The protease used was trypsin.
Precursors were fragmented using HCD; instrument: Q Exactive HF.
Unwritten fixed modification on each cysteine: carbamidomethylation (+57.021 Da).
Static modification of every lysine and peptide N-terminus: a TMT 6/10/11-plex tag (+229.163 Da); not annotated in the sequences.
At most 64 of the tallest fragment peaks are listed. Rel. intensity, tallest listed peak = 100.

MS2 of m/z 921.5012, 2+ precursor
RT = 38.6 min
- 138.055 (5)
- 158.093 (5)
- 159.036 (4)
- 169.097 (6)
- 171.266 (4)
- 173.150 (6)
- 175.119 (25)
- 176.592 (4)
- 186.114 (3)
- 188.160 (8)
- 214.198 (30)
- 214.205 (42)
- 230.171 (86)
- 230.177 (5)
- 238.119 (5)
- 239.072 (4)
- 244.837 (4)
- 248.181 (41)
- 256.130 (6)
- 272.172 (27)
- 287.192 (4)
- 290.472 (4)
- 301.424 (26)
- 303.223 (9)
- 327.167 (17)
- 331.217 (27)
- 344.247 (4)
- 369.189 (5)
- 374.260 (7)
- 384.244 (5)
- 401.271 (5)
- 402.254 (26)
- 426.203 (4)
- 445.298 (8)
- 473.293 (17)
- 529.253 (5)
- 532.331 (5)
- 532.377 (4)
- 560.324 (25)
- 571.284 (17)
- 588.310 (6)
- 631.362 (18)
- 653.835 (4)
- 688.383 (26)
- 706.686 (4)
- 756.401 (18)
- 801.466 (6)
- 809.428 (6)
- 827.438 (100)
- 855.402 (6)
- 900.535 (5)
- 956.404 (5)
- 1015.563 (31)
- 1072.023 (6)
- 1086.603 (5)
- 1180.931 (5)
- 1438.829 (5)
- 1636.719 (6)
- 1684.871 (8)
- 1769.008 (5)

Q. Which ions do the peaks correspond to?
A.
y1	175.119
y6	588.310
y8	756.401
y9	827.438
b1	331.217
b2	402.254
b3	473.293
b4	560.324
b5	631.362
b6	688.383
b7	801.466
b8	900.535
b9	1015.563
b10	1086.603
y1-NH3	158.093
y6-NH3	571.284
y9-H2O	809.428
b2-H2O	384.244
a1	303.223
a2	374.260
a3	445.298
a4	532.331
internal AP	169.097
internal APS-H2O	238.119
internal APS	256.130
internal APSA	327.167
intact tag	230.171

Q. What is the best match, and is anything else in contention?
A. TAASAGLVDAPAPSAASR
Certainty: very high, 99%